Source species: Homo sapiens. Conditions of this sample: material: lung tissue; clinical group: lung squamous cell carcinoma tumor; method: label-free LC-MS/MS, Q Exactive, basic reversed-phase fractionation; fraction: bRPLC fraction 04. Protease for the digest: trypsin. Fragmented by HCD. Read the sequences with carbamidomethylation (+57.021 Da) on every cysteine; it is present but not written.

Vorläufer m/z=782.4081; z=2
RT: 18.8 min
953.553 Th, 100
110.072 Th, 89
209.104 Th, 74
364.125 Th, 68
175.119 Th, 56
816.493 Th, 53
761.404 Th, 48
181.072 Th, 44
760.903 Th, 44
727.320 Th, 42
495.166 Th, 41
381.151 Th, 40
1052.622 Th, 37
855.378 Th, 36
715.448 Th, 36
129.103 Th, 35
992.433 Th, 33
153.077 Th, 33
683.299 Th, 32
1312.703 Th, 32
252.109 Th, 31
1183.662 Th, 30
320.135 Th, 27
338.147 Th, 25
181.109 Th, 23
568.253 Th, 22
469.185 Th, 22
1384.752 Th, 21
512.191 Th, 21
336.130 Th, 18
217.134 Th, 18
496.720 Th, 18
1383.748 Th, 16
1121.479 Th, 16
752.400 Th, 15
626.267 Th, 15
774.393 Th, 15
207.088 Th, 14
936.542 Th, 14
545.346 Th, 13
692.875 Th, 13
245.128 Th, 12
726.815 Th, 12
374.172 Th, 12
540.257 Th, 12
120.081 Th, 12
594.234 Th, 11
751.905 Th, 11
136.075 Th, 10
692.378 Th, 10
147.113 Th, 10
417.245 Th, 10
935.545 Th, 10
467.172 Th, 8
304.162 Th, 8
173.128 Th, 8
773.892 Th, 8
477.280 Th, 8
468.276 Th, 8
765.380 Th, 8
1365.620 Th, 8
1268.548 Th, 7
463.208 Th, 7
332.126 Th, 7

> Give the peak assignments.
* 110.072 = H immonium
* 153.077 = a1
* 175.119 = y1
* 181.072 = b1
* 252.109 = b2
* 304.162 = y2
* 332.126 = internal AEM
* 381.151 = b3
* 417.245 = y3
* 468.276 = y8-H2O^2
* 477.280 = y8^2
* 512.191 = b4
* 545.346 = y4
* 692.378 = y12^2
* 692.875 = y12^2 M+1
* 715.448 = y6
* 773.892 = p-NH3^2
* 774.393 = p-NH3^2 M+1
* 816.493 = y7
* 935.545 = y8-H2O
* 953.553 = y8
* 1052.622 = y9
* 1183.662 = y10
* 1312.703 = y11
* 1383.748 = y12
* 1384.752 = y12 M+1

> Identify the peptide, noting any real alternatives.
[Carbamyl]-HAEMVHTGLKLER (confidence 0.99)

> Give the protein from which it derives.
Adenylyl cyclase-associated protein 1 (CAP1, Q01518), residues 72 to 84.